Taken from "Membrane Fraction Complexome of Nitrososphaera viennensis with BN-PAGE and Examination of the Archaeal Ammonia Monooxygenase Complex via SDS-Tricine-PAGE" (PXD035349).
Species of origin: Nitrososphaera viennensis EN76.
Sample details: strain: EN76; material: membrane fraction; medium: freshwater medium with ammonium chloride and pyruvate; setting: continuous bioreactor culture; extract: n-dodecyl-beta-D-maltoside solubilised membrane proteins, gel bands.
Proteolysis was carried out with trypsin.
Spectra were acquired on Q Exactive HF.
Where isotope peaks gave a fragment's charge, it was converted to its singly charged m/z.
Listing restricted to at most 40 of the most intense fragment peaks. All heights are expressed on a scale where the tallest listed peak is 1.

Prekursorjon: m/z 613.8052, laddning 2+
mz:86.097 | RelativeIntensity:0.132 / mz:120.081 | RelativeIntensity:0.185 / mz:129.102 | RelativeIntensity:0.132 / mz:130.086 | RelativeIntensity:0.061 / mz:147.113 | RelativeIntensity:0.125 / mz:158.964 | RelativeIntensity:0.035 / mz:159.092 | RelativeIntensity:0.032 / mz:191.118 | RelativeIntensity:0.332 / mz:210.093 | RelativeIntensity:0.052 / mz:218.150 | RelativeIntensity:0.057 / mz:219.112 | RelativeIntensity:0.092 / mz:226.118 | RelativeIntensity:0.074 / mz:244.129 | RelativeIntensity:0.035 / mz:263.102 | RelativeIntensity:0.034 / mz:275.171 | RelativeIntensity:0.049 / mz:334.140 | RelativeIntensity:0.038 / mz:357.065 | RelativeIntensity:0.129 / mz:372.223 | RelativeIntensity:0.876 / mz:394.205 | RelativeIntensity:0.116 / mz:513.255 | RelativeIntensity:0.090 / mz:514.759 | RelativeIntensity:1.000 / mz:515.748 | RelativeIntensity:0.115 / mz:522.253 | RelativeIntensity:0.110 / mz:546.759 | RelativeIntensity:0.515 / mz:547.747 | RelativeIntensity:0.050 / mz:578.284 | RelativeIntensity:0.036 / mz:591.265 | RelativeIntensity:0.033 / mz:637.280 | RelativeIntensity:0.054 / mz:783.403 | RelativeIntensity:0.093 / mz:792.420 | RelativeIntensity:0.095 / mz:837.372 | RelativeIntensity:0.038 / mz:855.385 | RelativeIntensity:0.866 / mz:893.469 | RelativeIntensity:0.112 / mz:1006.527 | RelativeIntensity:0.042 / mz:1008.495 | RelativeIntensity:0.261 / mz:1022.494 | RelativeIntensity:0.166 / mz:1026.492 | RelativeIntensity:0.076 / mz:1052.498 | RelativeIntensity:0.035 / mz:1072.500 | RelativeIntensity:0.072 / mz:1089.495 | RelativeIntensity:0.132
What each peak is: [(147.113, "y(1) +K"), (218.150, "y(2) +A"), (275.171, "y(3) +G"), (372.223, "y(4) +P"), (792.420, "y(8)"), (893.469, "y(9) +T"), (1008.495, "y(10) +D"), (578.284, "y(11)²⁺ +F"), (219.112, "b(2) +AF"), (334.140, "b(3) +D"), (855.385, "b(8)"), (129.102, "y(1)-H2O"), (130.086, "y(1)-NH3"), (837.372, "b(8)-H2O"), (191.118, "a(2)"), (226.118, "int PGA"), (263.102, "int FD"), (86.097, "immonium L/I"), (120.081, "immonium F")]
Best candidate: AFDTGLIDPGAK and a sodium ion in place of a proton (+21.982 Da), position not fixed by the fragments
ID confidence: 90%
Next best: none in contention
Protein match: Putative blue (Type 1) copper domain protein (NVIE_027550, A0A060HVG4)